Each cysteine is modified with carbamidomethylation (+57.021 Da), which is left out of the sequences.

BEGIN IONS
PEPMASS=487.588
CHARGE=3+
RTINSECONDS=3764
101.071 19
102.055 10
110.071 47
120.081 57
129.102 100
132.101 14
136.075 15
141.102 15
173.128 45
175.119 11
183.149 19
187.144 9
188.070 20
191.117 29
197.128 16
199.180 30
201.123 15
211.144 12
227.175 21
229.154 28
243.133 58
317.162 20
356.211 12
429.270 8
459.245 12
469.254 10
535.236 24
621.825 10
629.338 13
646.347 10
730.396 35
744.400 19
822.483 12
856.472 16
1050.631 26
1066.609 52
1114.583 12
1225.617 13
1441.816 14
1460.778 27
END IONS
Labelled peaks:
101.071 → imm(Q)
110.071 → imm(H)
120.081 → imm(F)
191.117 → a2
535.236 → y5
621.825 → y11^2+
730.396 → b6
1114.583 → y10
1225.617 → y11-17
Putative peptide: AFQLRNPVHNGHA (0.90)
Mods: none; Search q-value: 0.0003; Neutral mass: 1459.742 Da; Order not fixed by the main ion series: A1-F2, L4-N6, P7-V8, H9-A13

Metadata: Species of origin: Mus musculus. Digestion: none; peptides measured without protease treatment. The peptides were measured on Q Exactive.